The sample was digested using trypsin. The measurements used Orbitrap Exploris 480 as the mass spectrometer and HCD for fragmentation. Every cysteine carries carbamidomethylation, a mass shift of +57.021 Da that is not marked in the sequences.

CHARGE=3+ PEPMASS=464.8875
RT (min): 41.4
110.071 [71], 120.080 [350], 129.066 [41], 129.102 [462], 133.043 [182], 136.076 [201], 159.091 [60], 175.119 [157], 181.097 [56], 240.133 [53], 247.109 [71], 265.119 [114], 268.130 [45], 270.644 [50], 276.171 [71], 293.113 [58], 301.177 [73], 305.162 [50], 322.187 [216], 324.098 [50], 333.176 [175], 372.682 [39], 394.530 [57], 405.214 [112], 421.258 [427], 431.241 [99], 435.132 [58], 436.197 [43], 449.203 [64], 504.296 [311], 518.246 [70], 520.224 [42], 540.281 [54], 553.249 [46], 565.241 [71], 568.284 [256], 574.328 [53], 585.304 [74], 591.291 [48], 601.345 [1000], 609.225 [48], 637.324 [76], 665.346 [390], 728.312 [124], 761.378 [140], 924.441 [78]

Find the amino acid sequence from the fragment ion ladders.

The precursor at m/z 464.8875 with charge 3+ has a neutral mass of 1391.641 Da.

y series, reading in from the C-terminus, initial value water plus a proton (19.018):
y1 175.119: +156.101 = R
y2 322.187: +147.068 = F
y3 421.258: +99.071 = V
y5 665.346: +244.088 = a mass that would fit D + E, or M(+15.99) + P
The last y ion falls 727.30 short of MH+, which corresponds to a stretch that the mass alone does not identify

We read the b series from the N-terminus, starting from a proton (1.007):
b2 276.171: +275.164 = a mass that would fit F + K
b3 405.214: +129.043 = E
b4 568.284: +163.070 = Y
b5 728.312: +160.028 = C(+57.02)

The steps fix [gap 275.164]EYC[gap 244.088]VFR, where a mass stands for residues that they leave open.

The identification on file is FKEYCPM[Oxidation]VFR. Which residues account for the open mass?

275.164 Da is FK, whose residues add up to 275.163.
244.088 Da is PM[Oxidation], whose residues add up to 244.088.
The whole peptide comes to 1391.637 Da, against 1391.641 measured.

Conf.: near certain
Fragment assignments: 601.345 = y5-CH4SO, 421.258 = y3, 665.346 = y5, 120.080 = Imm-F, 504.296 = y4-CH4SO, 568.284 = b4, 322.187 = y2, 136.076 = Imm-Y, 133.043 = Imm-C(cam), 333.176 = y5++, 175.119 = y1, 761.378 = y6-CH4SO, 728.312 = b5, 405.214 = b3, 924.441 = y7-CH4SO, 301.177 = y5-CH4SO++, 276.171 = b2, 540.281 = a4, 305.162 = y2-NH3